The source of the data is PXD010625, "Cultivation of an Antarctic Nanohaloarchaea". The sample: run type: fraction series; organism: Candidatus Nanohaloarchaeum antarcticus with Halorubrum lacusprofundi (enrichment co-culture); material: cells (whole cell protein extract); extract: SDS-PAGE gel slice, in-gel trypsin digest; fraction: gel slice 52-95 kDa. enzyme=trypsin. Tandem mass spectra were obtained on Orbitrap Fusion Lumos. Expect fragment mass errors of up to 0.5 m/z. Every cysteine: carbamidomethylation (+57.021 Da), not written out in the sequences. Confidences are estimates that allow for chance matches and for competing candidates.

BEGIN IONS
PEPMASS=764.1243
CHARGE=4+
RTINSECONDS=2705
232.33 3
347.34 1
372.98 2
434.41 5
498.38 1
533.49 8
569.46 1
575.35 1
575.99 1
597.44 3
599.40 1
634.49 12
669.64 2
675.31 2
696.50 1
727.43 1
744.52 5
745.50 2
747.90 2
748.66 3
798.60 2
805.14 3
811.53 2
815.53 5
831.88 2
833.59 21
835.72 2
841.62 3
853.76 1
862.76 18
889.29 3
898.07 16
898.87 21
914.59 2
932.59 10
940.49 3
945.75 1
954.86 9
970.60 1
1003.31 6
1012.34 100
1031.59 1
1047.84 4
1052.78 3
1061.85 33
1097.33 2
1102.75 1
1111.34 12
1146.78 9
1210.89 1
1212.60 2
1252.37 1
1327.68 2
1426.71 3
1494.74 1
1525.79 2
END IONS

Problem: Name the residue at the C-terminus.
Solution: Arginine, written R.

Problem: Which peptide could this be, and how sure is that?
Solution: GSTDHVVDELERGVNDALDVVAQTVSDGR
Posterior probability: 0.99
Lower-ranked matches: none

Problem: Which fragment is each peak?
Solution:
y2 232.33
y3 347.34
y4 434.41
b5 498.38
y5 533.49
b6 597.44
y6 634.49
b7 696.50
y7-H2O 744.52
b15++ 805.14
b8 811.53
y8-H2O 815.53
y8 833.59
b16++ 862.76
b17-H2O++ 889.29
b17++ 898.07
y25+++ 898.87
y9-H2O 914.59
y9 932.59
b9 940.49
b18++ 954.86
b19-H2O++ 1003.31
b19++ 1012.34
b20-H2O++ 1052.78
b20++ 1061.85
b21++ 1111.34
y11 1146.78